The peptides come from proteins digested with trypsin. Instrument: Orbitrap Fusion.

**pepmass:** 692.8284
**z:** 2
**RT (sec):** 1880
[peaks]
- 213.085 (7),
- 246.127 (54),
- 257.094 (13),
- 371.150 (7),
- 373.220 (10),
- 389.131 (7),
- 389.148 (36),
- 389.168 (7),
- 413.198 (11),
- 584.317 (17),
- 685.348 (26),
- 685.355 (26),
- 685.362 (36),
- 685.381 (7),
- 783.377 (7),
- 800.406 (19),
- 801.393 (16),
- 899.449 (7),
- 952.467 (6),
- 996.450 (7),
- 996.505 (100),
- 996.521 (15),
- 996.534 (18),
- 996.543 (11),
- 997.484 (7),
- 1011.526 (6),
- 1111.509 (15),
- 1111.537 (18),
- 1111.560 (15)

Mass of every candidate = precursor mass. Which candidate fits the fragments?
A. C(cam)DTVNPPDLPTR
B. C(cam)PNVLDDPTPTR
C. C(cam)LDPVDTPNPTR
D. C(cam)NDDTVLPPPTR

Pick C, C(cam)LDPVDTPNPTR. Ion matches (b and y): 1 for A, 1 for B, 7 for C and 1 for D.

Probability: 0.99
Peak assignments: 213.085 [int(DP)], 246.127 [a2], 373.220 [y3], 389.148 [b3], 584.317 [y5], 685.362 [y6], 783.377 [y7-NH3], 899.449 [y8], 996.505 [y9], 1111.537 [y10]